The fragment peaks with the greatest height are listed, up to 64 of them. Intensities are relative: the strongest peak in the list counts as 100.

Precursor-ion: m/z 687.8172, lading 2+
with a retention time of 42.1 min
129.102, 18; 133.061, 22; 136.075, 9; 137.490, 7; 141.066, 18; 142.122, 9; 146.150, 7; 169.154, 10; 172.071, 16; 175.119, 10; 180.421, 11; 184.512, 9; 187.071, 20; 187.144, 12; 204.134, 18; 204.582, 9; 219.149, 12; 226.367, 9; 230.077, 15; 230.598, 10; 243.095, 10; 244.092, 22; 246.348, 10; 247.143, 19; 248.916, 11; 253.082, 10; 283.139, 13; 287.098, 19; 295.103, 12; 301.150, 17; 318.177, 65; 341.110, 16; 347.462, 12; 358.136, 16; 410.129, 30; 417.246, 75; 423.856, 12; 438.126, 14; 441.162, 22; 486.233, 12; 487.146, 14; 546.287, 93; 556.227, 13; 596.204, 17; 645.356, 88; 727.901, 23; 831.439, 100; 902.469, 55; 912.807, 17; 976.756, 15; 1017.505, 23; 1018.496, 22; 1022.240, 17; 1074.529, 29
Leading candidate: ADNGDAWVEVNGK
ID confidence: 0.99
Mods: none | Formula: C58H87N17O22 | Calculated mass: 1373.6212 Da | Precursor mass error: -1.0 ppm | Bond coverage: 10 of 12 | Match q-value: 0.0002 | Order not shown by the fragments: A1-D2, G12-K13
Fragment annotation: y2 at 204.134, y3 at 318.177, y4 at 417.246, y5 at 546.287, y6 at 645.356, y7 at 831.439, y8 at 902.469, y9 at 1017.505, y10 at 1074.529, b2 at 187.071, b4 at 358.136, y1-H2O at 129.102, y3-NH3 at 301.150, b4-NH3 at 341.110, internal NG at 172.071, internal DN at 230.077, internal GDA at 244.092, internal DNG at 287.098, internal AWVE at 486.233

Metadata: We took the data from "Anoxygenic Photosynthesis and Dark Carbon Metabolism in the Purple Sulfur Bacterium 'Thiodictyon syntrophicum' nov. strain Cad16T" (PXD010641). The analysed material came from Candidatus Thiodictyon syntrophicum str. Cad16. Sample details: strain: Cad16T; genome: GCA_002813775.1; material: cells from in situ dialysis bag culture; medium: autotrophic Pfennig's medium II; setting: Lake Cadagno chemocline, in situ. Peptides were produced with trypsin as the protease. Which instrument and fragmentation? Q Exactive and HCD.